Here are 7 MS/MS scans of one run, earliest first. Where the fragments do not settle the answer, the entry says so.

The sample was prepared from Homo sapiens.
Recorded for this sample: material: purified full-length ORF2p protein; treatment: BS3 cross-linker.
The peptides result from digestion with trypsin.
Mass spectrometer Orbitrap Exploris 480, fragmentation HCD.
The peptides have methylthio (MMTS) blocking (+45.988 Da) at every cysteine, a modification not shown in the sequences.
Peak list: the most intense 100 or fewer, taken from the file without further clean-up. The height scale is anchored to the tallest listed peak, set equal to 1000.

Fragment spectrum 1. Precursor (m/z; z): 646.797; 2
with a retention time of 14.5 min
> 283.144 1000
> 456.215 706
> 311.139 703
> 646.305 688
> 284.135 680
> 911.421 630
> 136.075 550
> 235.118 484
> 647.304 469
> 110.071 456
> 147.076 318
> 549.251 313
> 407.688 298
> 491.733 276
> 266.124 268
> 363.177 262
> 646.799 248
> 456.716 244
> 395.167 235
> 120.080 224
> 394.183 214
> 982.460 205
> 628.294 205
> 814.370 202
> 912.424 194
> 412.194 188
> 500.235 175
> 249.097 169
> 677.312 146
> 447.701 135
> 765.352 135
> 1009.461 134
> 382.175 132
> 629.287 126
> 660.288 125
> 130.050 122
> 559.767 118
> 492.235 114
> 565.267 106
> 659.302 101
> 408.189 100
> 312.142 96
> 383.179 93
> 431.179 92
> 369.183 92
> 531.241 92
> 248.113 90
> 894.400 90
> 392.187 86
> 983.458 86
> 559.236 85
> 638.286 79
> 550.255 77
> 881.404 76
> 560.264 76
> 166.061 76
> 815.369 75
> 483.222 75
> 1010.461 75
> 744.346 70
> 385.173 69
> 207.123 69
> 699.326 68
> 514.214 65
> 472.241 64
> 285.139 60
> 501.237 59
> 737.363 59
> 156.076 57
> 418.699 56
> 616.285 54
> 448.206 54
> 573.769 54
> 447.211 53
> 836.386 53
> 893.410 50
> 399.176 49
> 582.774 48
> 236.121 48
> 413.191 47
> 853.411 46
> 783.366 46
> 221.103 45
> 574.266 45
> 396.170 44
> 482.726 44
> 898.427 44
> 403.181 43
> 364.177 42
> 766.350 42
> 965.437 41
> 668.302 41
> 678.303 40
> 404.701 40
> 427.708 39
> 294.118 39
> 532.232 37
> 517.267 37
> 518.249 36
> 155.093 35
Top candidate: none found

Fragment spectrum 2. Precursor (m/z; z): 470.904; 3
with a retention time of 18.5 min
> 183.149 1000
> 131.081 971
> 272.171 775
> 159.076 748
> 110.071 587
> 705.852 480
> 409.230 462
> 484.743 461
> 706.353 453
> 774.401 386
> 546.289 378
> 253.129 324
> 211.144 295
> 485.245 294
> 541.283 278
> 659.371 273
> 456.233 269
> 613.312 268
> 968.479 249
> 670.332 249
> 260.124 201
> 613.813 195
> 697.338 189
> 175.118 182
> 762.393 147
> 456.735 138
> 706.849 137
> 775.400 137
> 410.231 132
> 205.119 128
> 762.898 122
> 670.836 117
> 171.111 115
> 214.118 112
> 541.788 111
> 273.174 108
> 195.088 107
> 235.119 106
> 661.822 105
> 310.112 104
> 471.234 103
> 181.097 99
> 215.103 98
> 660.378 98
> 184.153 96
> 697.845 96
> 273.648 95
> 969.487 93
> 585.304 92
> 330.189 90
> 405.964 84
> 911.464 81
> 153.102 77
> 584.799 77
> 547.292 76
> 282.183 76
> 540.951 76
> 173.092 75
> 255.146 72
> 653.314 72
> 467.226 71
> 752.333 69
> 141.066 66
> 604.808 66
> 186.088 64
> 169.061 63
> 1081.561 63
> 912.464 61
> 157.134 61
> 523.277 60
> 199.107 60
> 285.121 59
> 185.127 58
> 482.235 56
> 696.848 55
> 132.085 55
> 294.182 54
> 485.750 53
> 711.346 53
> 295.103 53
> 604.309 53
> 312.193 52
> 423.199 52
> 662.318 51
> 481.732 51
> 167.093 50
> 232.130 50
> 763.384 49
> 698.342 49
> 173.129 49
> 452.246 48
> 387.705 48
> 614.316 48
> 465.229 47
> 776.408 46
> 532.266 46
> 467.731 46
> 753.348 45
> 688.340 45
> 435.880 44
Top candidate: unknown

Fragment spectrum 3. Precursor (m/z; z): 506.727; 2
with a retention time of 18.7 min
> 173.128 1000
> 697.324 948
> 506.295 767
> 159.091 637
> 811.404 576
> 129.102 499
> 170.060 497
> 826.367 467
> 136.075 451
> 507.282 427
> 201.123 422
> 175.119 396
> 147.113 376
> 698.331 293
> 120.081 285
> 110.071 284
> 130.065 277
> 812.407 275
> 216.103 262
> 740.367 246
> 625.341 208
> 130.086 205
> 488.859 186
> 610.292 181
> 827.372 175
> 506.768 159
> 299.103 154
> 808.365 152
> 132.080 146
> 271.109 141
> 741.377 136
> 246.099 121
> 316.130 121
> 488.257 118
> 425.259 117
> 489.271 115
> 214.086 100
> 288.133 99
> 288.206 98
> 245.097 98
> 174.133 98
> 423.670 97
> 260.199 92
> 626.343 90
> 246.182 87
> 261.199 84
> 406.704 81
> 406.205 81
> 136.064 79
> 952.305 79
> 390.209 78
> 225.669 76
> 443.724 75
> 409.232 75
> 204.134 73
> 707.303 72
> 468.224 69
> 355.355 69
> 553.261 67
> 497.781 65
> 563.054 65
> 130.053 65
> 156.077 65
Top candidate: WESGYNTR, probability 90%
Marked peaks: 697.324 y6, 159.091 imm W, 826.367 y7, 136.075 imm Y, 175.119 y1, 698.331 y6 13C, 610.292 y5, 827.372 y7 13C, 316.130 b2, 288.133 a2, 390.209 y3

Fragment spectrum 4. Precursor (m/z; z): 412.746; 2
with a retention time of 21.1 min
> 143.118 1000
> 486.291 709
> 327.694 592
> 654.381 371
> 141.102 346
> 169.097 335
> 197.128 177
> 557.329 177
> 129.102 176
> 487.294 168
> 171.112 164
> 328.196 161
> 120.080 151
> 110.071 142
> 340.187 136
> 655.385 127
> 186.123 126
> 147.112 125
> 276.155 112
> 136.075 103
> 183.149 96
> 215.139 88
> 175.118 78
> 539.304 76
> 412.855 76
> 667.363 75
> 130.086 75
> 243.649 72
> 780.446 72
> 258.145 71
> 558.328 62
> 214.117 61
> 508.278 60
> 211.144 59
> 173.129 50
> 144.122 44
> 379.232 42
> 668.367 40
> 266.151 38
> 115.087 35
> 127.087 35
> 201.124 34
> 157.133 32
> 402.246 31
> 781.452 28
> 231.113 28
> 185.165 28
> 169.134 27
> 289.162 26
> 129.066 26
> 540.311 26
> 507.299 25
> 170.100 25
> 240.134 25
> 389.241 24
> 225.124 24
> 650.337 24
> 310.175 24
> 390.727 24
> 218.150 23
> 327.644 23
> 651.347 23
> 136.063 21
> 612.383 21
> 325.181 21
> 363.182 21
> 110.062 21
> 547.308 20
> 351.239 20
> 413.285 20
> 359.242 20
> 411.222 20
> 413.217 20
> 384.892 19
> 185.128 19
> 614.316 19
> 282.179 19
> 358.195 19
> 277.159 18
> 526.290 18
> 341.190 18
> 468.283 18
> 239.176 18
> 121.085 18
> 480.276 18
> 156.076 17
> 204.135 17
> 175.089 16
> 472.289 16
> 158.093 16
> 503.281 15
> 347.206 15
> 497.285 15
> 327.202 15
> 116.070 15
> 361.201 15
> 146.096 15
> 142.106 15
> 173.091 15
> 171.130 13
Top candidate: GLPAPIEK, probability 45% or GLPAPLEK, probability 45%
Marked peaks (first sequence): 143.118 a2, 486.291 y4, 327.694 y6²⁺, 654.381 y6, 141.102 internal PA-CO, 169.097 internal PA, 557.329 y5, 129.102 y1-H2O, 487.294 y4 13C, 171.112 b2, 328.196 y6²⁺ 13C, 340.187 internal PIE, 655.385 y6 13C, 147.112 y1, 276.155 y2, 183.149 internal LP-CO, 130.086 y1-NH3, 243.649 y4²⁺, 258.145 y2-H2O, 558.328 y5 13C, 508.278 internal PAPIE, 211.144 internal LP, 144.122 a2 13C, 379.232 internal LPAP, 266.151 internal PAP, 170.100 internal PA 13C, 389.241 y3, 411.222 internal APIE, 282.179 internal LPA, 277.159 y2 13C, 341.190 internal PIE 13C, 468.283 y4-H2O, 142.106 internal PA-CO 13C

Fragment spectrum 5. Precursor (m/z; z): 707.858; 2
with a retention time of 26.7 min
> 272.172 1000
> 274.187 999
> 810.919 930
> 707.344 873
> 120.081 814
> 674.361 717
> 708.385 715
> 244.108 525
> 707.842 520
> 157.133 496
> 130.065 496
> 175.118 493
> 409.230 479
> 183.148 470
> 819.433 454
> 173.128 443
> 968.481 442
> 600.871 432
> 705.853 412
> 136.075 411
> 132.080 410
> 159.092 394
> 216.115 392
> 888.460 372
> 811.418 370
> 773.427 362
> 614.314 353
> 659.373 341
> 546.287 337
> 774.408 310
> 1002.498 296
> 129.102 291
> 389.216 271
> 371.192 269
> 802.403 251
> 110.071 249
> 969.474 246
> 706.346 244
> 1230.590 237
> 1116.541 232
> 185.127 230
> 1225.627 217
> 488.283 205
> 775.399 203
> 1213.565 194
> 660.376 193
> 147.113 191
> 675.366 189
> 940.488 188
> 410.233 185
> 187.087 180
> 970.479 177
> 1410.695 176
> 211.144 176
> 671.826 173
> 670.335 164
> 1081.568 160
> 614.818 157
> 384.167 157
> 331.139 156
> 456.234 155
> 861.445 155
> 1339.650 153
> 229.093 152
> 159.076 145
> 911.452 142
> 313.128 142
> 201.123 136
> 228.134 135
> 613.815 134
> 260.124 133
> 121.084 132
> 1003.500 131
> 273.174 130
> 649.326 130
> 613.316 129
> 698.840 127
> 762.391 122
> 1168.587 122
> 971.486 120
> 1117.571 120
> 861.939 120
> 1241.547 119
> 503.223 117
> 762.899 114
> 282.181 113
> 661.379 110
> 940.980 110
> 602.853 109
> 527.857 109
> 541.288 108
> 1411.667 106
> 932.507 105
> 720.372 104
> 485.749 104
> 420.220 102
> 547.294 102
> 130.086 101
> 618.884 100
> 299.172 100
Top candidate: none found

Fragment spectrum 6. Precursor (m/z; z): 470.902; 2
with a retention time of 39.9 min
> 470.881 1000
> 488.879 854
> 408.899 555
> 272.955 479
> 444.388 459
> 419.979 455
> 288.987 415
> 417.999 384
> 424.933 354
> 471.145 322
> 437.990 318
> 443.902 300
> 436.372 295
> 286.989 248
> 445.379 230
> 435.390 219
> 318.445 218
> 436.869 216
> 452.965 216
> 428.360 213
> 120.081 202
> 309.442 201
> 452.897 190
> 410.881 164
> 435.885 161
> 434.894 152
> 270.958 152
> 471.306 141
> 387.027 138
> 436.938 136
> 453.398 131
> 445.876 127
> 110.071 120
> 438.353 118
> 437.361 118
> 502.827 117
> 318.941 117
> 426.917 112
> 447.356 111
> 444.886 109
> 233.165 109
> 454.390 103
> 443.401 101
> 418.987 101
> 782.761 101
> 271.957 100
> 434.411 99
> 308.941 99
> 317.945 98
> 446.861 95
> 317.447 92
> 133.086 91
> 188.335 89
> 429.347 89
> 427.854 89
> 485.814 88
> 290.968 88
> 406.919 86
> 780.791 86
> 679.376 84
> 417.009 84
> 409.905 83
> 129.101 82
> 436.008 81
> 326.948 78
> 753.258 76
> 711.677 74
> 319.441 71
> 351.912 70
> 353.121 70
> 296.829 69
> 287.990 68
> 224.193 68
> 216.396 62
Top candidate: unassigned

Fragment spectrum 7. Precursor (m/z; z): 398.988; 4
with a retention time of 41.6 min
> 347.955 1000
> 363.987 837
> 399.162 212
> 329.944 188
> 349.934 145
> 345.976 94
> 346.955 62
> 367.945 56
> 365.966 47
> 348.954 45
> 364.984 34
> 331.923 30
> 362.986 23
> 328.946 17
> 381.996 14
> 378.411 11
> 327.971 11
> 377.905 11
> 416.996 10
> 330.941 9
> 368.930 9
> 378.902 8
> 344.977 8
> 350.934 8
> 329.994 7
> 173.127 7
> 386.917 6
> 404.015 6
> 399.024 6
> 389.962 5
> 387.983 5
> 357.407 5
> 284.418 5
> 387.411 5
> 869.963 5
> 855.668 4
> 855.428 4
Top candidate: no confident match